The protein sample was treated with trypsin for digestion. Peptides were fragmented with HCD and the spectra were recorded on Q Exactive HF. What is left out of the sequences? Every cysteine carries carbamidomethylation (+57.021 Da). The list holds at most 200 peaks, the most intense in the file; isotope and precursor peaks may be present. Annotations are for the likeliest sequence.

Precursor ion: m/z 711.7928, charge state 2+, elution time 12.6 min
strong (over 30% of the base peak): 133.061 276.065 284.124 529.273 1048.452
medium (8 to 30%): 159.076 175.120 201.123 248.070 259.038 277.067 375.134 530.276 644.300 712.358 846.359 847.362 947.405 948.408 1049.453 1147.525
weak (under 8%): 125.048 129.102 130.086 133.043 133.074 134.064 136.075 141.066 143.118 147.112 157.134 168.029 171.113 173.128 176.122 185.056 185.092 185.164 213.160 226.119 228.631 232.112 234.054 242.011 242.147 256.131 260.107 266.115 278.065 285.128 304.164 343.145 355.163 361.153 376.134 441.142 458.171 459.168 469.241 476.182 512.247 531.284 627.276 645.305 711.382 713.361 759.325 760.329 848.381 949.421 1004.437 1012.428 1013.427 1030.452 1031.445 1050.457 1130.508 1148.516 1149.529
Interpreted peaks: 175.12 y1 +R | 304.16 y2 +E | 529.27 y4 +PQ | 644.30 y5 +D | 759.33 y6 +D | 846.36 y7 +S | 947.41 y8 +T | 1048.45 y9 +T | 1147.53 y10 +V | 276.07 b2 +DC | 375.13 b3 +V | 476.18 b4 +T | 512.25 y4-NH3 | 627.28 y5-NH3 | 1030.45 y9-H2O | 1130.51 y10-NH3 | 458.17 b4-H2O | 248.07 a2 | 173.13 internal-VT-CO | 201.12 internal-VT | 226.12 internal-PQ | 232.11 internal-CV-CO | 260.11 internal-CV | 343.15 internal-CVT-H2O | 355.16 internal-PQE | 361.15 internal-CVT | 133.04 imm C(cam) | 176.12 y1 isotope | 277.07 b2 isotope | 376.13 b3 isotope | 530.28 y4 isotope | 531.28 y4 2nd isotope | 645.31 y5 isotope | 760.33 y6 isotope | 847.36 y7 isotope | 948.41 y8 isotope | 1049.45 y9 isotope | 1050.46 y9 2nd isotope
Sequence: DCVTTSDDPQER
Reliability: almost certain, 99%
Theoretical neutral mass: 1421.5729 Da
Share of listed intensity explained: 69%
Backbone bonds with an ion: 9 of 11
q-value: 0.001
Precursor neutral mass: 1421.571 Da
Residues the ladder does not order: D1-C2, P9-Q10